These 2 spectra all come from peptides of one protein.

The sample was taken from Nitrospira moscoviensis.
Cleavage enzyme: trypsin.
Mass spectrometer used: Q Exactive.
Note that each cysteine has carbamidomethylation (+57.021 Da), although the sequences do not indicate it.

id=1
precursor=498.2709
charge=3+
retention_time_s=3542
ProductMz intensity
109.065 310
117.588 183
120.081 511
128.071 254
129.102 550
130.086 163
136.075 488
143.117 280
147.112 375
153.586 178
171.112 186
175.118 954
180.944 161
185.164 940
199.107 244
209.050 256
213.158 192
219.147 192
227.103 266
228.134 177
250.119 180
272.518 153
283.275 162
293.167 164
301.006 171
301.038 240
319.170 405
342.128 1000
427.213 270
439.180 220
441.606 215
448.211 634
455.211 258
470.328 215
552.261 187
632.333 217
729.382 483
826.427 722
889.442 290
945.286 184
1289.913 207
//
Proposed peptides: {"IVPEDLPPAIEGSR": "99%"}
Ion assignments: y1 175.12, y3 319.17, y4 448.21, y6 632.33, y7 729.38, y8 826.43, b2 213.16, a2 185.16, internal-PED 342.13, internal-PEDL 455.21, internal-PEDLP 552.26

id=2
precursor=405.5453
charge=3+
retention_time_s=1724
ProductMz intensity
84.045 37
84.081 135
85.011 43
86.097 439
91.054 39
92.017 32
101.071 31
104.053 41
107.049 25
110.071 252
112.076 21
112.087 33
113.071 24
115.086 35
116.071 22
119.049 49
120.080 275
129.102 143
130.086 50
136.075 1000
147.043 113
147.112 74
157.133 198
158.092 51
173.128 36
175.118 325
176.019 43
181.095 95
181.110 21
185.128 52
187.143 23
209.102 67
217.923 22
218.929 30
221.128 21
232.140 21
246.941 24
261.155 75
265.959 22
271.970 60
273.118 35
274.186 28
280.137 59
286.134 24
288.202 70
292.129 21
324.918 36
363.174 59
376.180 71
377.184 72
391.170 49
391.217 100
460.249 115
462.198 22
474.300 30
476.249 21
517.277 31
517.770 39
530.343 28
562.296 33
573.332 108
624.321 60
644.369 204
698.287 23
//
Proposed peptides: {"YQAAHALGIDR": "99%"}
Ion assignments: y1 175.12, y4 460.25, y5 573.33, y6 644.37, y7²⁺ 391.22, b2 292.13, b5²⁺ 286.13, y1-NH3 158.09, y2-NH3 273.12, y10-H2O²⁺ 517.28, y10-NH3²⁺ 517.77, internal-AL-CO 157.13, internal-AL 185.13, internal-AH 209.10, internal-AAH 280.14, immonium Q-NH3 84.05, immonium L/I 86.10, immonium Q 101.07, immonium H 110.07, immonium R-NH3 112.09, immonium Y 136.08

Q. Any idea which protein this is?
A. Transcriptional regulatory protein ZraR (zraR, A0A0K2GHG5).

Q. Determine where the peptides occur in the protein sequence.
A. IVPEDLPPAIEGSR (384-397), YQAAHALGIDR (433-443).

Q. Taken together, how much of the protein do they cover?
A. Together they cover 25 out of 459 residues (5%).